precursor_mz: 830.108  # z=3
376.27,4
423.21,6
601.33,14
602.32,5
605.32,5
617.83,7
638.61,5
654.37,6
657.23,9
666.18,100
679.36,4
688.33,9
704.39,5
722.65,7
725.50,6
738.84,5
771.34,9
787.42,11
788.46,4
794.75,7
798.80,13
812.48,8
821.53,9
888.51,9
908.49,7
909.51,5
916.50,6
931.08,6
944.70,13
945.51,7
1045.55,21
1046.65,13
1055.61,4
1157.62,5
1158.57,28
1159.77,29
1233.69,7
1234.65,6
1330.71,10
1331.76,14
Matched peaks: y5+ (601.33), y5+ isotope (602.32), y11++ (617.83), y12++ (666.18), b4+ (688.33), y13++ (722.65), y7+ (771.34), b5+ (787.42), b5+ isotope (788.46), y8+ (908.49), y8+ isotope (909.51), b6+ (916.50), b15++ (944.70), b7+ (1045.55), b7+ isotope (1046.65), b19++ (1157.62), b8+ (1158.57), y11+ (1233.69), y11+ isotope (1234.65), y12+ (1330.71)
Putative IDs:
1) [TMT6plex]-TEVEVEELPPIDHGIPITDR, probability 99%
Formula: C107[13C]4H179N26[15N]O37
Bonds covered: 10 of 19
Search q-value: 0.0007
Residues the ladder does not order: T1-E4, P10-D12, G14-I15, P16-D19

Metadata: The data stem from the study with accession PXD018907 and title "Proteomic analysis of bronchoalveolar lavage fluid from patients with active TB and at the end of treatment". The analysed material came from Homo sapiens. Conditions of this sample: material: bronchoalveolar lavage fluid supernatant; mixed groups: active TB pretreatment and end of treatment in one TMT set; extract: albumin and IgG depleted, C18 StageTip fractionated peptides; fraction: fraction 3. The enzyme used for digestion was trypsin. Instrument: Orbitrap Fusion Lumos; fragmentation: CID. Expect fragment mass errors of up to 0.5 m/z.